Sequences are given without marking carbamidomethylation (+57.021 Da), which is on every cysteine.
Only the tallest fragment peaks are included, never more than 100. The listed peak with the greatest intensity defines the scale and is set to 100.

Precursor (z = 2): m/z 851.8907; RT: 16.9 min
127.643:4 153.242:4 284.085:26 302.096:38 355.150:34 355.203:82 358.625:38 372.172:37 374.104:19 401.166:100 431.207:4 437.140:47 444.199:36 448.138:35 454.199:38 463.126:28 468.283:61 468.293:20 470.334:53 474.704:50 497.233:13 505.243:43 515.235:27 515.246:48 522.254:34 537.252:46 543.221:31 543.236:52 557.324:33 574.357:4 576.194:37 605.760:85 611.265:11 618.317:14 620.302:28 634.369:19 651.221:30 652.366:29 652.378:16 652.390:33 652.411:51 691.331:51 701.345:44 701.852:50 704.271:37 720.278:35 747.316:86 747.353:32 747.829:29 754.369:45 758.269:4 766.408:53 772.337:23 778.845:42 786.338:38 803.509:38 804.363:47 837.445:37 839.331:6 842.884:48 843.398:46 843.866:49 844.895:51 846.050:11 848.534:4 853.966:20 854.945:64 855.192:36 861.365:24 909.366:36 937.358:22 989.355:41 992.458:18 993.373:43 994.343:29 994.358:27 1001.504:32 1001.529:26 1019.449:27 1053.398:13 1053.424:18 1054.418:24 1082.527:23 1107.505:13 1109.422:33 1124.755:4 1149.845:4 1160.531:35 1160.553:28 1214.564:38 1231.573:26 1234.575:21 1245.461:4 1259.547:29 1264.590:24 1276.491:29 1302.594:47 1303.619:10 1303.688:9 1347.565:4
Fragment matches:
  355.203 y3 +AHK
  468.293 y4 +L
  652.378 y6 +PS
  766.408 y7 +N
  837.445 y8 +A
  1160.553 y10 +CY
  1231.573 y11 +A
  1302.594 y12 +A
  701.345 y13²⁺ +V
  302.096 b3 +EGD
  401.166 b4 +V
  543.236 b6 +AA
  937.358 b9 +CYA
  778.845 b15²⁺
  634.369 y6-H2O
  1214.564 y11-NH3
  284.085 b3-H2O
  454.199 b5-H2O
  909.366 a9
  842.884 precursor-H2O²⁺
  843.398 precursor-NH3²⁺
  701.852 y13²⁺+i
Call: EGDVAACYANPSLAHK
Reliability: firm
Modified residues: only the fixed ones
Matched intensity: 28%

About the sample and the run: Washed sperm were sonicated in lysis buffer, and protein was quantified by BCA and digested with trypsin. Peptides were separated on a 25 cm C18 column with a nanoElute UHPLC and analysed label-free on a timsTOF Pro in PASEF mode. Conditions of this sample: organism: Macaca fascicularis; material: sperm. Enzyme: trypsin. Mass spectrometer used: timsTOF Pro.